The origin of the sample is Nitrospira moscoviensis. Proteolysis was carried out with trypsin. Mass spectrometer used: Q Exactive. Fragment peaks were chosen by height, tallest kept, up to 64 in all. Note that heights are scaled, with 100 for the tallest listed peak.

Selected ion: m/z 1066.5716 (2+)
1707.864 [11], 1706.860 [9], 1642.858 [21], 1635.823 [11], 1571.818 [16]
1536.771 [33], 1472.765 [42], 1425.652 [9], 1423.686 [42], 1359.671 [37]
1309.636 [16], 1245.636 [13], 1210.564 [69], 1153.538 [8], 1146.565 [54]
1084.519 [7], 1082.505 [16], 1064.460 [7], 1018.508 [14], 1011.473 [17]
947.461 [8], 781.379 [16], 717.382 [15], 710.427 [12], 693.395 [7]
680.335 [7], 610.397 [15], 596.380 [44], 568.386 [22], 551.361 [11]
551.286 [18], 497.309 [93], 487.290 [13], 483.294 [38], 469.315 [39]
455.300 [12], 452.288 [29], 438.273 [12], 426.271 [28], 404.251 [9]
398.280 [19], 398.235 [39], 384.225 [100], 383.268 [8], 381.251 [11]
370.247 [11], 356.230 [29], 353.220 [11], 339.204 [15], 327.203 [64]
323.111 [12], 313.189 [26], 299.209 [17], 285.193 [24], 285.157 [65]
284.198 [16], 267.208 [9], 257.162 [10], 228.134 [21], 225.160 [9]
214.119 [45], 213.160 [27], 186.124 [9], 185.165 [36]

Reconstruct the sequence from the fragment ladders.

The precursor is at m/z 1066.5716, its charge is 2+, and its neutral mass is 2131.129 Da.

y ladder (C-terminus first), start = water + proton (19.018):
y? 404.251: +385.233 = residues not identified by this step
y? 551.286: +147.035 = M(+15.99)
y? 680.335: +129.049 = E
y? 781.379: +101.044 = T
y? 1011.473: +230.094 = tentatively E + T, or M + V, order unknown
y? 1082.505: +71.032 = A
y? 1153.538: +71.033 = A
y? 1210.564: +57.026 = G
y? 1309.636: +99.072 = V
y? 1423.686: +114.050 = N
y? 1536.771: +113.085 = L/I
y? 1635.823: +99.052 = V
y? 1706.860: +71.037 = A
The gap from the last y ion to the whole peptide (MH+) is 425.28, which corresponds to residues not identified by this step

Series: b; read from: N-terminus; start: a proton (1.007):
b2 213.160: +212.153 = tentatively L/I + V, order unknown
b? 327.203: +114.043 = perhaps N, or G + G
b? 426.271: +99.068 = V
b? 497.309: +71.038 = A
b? 596.380: +99.071 = V

Combined: {212.153}{114.043}VAVLNVGAA{230.094}TEM[Oxidation]{385.233}. These steps give only the mass of each gap. I and L are not distinguished.

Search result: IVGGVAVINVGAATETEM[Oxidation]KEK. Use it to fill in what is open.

212.153 = IV (calculated 212.152)
114.043 = GG (calculated 114.043)
230.094 = TE (calculated 230.090)
385.233 = KEK (calculated 385.233)
Whole peptide: calculated 2131.119 Da, measured 2131.129.

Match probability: 0.99
Peak annotations: 404.251 (y3), 551.286 (y4), 680.335 (y5), 781.379 (y6), 1011.473 (y8), 1082.505 (y9), 1153.538 (y10), 1210.564 (y11), 1309.636 (y12), 1423.686 (y13), 1536.771 (y14), 1635.823 (y15), 1706.860 (y16), 213.160 (b2), 327.203 (b4), 426.271 (b5), 497.309 (b6), 596.380 (b7), 487.290 (y4-CH4SO), 717.382 (y6-CH4SO), 1018.508 (y9-CH4SO), 1146.565 (y11-CH4SO), 1245.636 (y12-CH4SO), 1359.671 (y13-CH4SO), 1472.765 (y14-CH4SO), 1642.858 (y16-CH4SO), 185.165 (a2), 299.209 (a4), 398.280 (a5), 469.315 (a6), 568.386 (a7), 214.119 (int VGG), 228.134 (int GVA), 284.198 (int AVI), 285.157 (int GGVA), 313.189 (int VGGV), 383.268 (int VAVI), 384.225 (int INVG), 1707.864 (y16 13C)